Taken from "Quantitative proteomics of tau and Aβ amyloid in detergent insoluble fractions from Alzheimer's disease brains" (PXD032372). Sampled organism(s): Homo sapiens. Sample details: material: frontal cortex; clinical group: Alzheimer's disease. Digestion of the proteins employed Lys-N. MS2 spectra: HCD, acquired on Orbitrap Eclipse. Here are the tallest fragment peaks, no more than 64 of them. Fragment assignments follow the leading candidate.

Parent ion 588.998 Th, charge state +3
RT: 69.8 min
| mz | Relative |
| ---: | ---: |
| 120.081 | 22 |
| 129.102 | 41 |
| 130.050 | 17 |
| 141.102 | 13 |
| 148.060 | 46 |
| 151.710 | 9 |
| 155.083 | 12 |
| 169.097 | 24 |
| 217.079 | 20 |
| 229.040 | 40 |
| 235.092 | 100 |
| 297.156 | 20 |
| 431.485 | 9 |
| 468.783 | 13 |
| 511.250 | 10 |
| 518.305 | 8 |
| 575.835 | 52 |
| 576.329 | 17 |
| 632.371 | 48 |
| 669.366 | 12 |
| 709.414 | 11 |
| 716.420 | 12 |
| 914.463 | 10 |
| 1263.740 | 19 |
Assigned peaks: 129.102: b2++ | 130.050: y1-H2O | 141.102: int. PA-CO | 148.060: y1 | 155.083: int. PG | 169.097: int. PA | 217.079: y2-H2O | 235.092: y2 | 297.156: int. PGAA | 468.783: b10++ | 511.250: int. PGAAVD | 575.835: b12++ | 632.371: b13++ | 716.420: b15++ | 1263.740: b13
Assignment: KKGVNLPGAAVDLPAVSE, probability 0.90
Modified residues: none
Intensity explained: 76%
Bond coverage: 7 of 17
Species: Homo sapiens
Neutral mass: 1763.972 Da